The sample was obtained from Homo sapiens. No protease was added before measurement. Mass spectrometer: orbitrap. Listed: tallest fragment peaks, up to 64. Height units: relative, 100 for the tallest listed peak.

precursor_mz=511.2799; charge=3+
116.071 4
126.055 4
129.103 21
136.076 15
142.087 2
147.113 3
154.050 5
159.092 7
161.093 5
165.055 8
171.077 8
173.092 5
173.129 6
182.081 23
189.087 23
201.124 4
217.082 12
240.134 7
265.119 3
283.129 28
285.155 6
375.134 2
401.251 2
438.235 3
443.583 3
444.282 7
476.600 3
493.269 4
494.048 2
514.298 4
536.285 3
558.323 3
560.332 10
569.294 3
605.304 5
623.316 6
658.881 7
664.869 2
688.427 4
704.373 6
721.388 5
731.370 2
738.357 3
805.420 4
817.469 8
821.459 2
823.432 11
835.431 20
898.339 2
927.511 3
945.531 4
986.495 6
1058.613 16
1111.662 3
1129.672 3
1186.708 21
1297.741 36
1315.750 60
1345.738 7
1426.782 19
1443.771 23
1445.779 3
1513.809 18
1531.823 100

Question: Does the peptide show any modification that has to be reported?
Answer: No modification to report.

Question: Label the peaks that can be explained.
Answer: y4 = 560.332, y5 +K = 688.427, y6 +E = 817.469, y7 +Q = 945.531, y8 +L = 1058.613, y9 +K = 1186.708, y10 +E = 1315.750, b2 +SE = 217.082, y7-H2O = 927.511, y10-H2O = 1297.741, y11-H2O = 1426.782, b5-H2O = 569.294, a2 = 189.087, precursor = 1531.823, imm W = 159.092

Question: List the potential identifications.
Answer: SEEKLQEKARKW
Chance of being right: 99%

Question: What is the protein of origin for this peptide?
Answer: Pre-mRNA-processing-splicing factor 8 (PRPF8, Q6P2Q9), residues 26 to 37.

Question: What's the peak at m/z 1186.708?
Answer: m/z 1186.708 is y9: the last 9 residues (KLQEKARKW), charge 1+.

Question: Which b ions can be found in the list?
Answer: b2.